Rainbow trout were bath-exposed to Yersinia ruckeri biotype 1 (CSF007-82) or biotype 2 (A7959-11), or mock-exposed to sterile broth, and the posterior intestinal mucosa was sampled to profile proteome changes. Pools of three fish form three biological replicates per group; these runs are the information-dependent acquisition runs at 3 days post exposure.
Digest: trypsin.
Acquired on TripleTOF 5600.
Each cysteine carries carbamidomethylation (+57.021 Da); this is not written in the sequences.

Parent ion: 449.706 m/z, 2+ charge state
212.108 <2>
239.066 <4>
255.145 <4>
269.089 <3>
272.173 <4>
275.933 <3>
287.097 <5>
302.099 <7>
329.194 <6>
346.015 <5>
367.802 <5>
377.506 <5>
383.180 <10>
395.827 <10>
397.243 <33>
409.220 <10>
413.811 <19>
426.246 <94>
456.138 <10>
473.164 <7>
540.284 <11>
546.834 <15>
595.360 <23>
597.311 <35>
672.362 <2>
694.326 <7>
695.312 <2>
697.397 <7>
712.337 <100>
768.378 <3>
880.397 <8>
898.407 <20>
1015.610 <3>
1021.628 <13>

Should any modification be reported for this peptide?
No.

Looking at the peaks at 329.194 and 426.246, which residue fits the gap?
Gap 97.052: proline (P), residue mass 97.053.

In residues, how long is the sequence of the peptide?
Its length is 9 residues.

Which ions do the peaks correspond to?
y2 (272.173), y3 (329.194), y4 (426.246), y5 (540.284), y6 (597.311), y7 (712.337), b3 (302.099), b5 (473.164), y2-17 (255.145), y4-17 (409.220), y7-18 (694.326), y7-17 (695.312), b5-17 (456.138), precursor (898.407), int. DGN (287.097)

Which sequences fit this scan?
1) GEDGNPGPR [99%]

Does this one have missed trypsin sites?
Zero missed sites.

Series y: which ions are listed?
y2, y3, y4, y5, y6 and y7.

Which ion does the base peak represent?
m/z 712.337 is labelled y7, which refers to the last 7 residues (DGNPGPR), charge 1+.